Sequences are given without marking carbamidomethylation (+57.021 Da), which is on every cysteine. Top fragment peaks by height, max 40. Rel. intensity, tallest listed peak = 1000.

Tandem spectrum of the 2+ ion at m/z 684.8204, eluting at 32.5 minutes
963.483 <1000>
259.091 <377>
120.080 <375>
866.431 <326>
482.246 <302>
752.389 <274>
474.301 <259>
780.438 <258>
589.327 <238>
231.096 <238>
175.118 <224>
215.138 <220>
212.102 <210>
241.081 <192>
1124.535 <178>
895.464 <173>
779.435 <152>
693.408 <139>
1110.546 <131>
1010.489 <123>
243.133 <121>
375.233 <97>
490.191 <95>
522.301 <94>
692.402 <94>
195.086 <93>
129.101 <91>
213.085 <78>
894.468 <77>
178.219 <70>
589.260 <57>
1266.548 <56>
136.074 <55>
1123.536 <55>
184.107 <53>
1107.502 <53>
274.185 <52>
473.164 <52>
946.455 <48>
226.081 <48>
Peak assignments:
m/z 175.118: y1
m/z 274.185: y2
m/z 375.233: y3
m/z 474.301: y4
m/z 589.327: y5
m/z 752.389: y6
m/z 866.431: y7
m/z 963.483: y8
m/z 482.246: y8++
m/z 1110.546: y9
m/z 259.091: b2
m/z 946.455: y8-NH3
m/z 241.081: b2-H2O
m/z 231.096: a2
m/z 184.107: PN-CO internal
m/z 212.102: PN internal
m/z 490.191: PNYD internal
m/z 589.260: PNYDV internal
m/z 120.080: imm. F
m/z 136.074: imm. Y
Best match: EEFPNYDVTVR
Assignment confidence: 0.99
Lower-ranked matches: n/a
Molecular formula: C61H89N15O21
Calculated mass: 1367.6357 Da
Error: -6.9 ppm
Bonds covered: 9 of 10
From protein: RNA binding S1 domain protein (Fjoh_1021, A5FL63)
Residues: 417-427
Protein's organism: Flavobacterium johnsoniae
Order not fixed by the main ion series: none

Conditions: Taxonomy: Flavobacterium johnsoniae UW101. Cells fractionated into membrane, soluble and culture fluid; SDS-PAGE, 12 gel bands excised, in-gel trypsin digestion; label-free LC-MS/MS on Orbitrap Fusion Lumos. Recorded for this sample: strain: UW101; material: soluble fraction; extract: SDS-PAGE gel bands, trypsin digest. Proteolysis was carried out with trypsin. MS instrument: Orbitrap Fusion Lumos.